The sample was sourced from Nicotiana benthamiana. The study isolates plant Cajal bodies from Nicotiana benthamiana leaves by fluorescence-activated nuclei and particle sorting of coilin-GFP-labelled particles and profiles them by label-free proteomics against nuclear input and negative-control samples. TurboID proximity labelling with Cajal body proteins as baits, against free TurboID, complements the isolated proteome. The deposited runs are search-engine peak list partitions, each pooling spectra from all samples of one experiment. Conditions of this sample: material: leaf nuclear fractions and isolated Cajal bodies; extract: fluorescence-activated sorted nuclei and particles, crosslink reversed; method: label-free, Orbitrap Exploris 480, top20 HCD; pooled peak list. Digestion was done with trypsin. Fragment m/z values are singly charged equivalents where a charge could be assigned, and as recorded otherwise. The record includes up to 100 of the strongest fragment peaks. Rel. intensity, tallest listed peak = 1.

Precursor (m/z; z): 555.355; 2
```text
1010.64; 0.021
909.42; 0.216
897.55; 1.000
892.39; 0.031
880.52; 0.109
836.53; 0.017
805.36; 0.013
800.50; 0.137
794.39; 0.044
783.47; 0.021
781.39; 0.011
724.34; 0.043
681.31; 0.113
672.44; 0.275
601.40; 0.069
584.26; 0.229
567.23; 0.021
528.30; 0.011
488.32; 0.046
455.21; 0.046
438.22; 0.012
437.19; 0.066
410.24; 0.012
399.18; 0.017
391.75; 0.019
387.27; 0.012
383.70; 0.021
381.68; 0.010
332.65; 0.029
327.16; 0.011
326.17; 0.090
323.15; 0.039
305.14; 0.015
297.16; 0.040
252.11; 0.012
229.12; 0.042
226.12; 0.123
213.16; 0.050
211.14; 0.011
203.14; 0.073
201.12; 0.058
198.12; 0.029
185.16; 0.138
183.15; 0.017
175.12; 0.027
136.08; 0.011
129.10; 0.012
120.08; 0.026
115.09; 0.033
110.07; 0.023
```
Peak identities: 175.12: y(1) +R, 387.27: y(3) +LV, 488.32: y(4) +T, 601.40: y(5) +L, 672.44: y(6) +A, 800.50: y(7) +Q, 897.55: y(8) +P, 1010.64: y(9) +L, 213.16: b(2) +VL, 783.47: y(7)-NH3, 391.75: y(7)-H2O^2, 880.52: y(8)-NH3, 185.16: a(2), 183.15: LP-CO internal, 198.12: PQ-CO internal, 211.14: LP internal, 226.12: PQ internal, 297.16: PQA internal, 410.24: LPQA internal
ID: VLPQALTLVR (99%)
Modified residues: none
Calculated mass: 1108.6968 Da
Backbone bonds with an ion: 8 of 9
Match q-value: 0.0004
Measured neutral mass: 1108.695 Da